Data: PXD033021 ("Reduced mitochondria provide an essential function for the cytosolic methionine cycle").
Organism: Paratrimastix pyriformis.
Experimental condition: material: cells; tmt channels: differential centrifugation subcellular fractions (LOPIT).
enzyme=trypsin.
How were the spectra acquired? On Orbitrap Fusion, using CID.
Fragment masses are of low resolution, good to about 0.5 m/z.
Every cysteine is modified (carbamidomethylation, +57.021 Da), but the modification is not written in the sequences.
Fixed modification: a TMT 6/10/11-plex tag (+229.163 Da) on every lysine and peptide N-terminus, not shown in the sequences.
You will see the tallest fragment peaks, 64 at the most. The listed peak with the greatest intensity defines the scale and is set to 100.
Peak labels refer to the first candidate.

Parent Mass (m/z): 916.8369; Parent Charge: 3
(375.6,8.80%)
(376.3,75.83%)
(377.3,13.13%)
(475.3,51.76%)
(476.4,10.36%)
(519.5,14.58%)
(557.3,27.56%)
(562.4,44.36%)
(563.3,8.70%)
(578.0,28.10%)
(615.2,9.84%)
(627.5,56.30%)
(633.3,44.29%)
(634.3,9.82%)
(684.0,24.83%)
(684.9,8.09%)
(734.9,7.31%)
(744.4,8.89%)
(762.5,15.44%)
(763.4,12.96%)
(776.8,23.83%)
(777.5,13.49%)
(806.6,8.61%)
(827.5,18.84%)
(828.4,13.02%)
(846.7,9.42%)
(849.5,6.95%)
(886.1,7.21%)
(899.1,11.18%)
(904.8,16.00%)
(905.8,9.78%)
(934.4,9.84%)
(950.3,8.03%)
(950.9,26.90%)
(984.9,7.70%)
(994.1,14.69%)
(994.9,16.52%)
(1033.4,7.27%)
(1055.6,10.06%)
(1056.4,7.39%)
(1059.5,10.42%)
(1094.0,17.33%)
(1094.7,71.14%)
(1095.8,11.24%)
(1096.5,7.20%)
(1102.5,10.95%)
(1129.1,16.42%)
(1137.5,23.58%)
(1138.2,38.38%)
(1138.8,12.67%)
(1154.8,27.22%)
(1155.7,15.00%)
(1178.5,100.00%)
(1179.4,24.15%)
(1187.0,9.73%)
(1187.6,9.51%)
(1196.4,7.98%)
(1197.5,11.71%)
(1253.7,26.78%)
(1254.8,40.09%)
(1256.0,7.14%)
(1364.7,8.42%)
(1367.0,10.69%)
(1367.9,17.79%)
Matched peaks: y1 +K (376.3), y2 +V (475.3), y3 +S (562.4), y4 +A (633.3), y5 +Q[+0.9840] (762.5), y6 +S (849.5), y9 +TDM (1196.4), y19^2 (1096.5), b3 +LDV (557.3), b9 (1055.6), b11 +VV (1253.7), b11^2 (627.5), b12^2 +L (684.0), b14^2 +WT (827.5), b17^2 +DMS (994.1), b19^2 +Q[+0.9840]A (1094.0), b21^2 +SV (1187.0), b17-H2O^2 (984.9), y9-H2O or b21-H2O^2 (1178.5), y1 iso1 (377.3), y2 iso1 (476.4), y3 iso1 (563.3), y4 iso1 (634.3), b9 iso1 (1056.4)
Candidate peptides:
1. LDVPASATAVVLWTDMSQ[+0.9840]ASVK, 98%
Modified residues: deamidation on Q18
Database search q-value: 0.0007
Protein: Tenascin (PAPYR_951, A0ABQ8UT77)
Residues: 2763-2784
Taxon: Paratrimastix pyriformis
Observed mass: 2747.489 Da
Order taken from the database: L1-V3, P4-A9, D15-M16